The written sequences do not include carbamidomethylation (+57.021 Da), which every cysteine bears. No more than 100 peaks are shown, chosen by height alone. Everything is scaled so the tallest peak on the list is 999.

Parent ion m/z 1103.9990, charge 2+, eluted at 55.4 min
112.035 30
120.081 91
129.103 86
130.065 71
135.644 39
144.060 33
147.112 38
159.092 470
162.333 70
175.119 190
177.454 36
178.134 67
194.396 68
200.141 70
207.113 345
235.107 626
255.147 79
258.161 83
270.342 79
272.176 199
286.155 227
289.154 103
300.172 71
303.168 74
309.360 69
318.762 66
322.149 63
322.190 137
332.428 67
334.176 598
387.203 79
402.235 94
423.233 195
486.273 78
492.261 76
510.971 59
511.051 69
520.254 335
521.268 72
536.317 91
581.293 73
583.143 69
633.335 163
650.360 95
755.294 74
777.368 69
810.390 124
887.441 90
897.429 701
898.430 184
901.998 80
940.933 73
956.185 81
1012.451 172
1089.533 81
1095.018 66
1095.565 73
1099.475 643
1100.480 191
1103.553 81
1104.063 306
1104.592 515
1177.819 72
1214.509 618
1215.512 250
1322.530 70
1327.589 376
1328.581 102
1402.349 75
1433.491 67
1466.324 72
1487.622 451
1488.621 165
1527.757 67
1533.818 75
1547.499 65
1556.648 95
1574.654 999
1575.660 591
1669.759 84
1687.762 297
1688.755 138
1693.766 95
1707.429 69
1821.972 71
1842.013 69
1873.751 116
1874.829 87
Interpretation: SFVWLSCLDSDSCNLTFR, 0.99
Error: +0.5 ppm
Matched intensity: 66%
Stretches of unproven order: S1-F2
Ions assigned:
mz,ion
1574.65,y13
897.43,y7
1099.48,y9
235.11,b2
1214.51,y10
334.18,b3
1575.66,y13 isotope
159.09,immonium W
1487.62,y12
1327.59,y11
207.11,a2
520.25,b4
1215.51,y10 isotope
286.16,int(VW)
272.18,int(WL-CO)
423.23,y3
1100.48,y9 isotope
175.12,y1
898.43,y7 isotope
1012.45,y8
1488.62,y12 isotope
633.34,b5
322.19,y2
810.39,y6
650.36,y5
1556.65,y13-H2O
120.08,immonium F
536.32,y4
258.16,int(VW-CO)
387.20,int(WLS)
486.27,int(VWLS)
492.26,a4
300.17,int(WL)

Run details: Sample conditions: run type: standard. Frag. method: HCD. These are synthetic peptides, not a digest.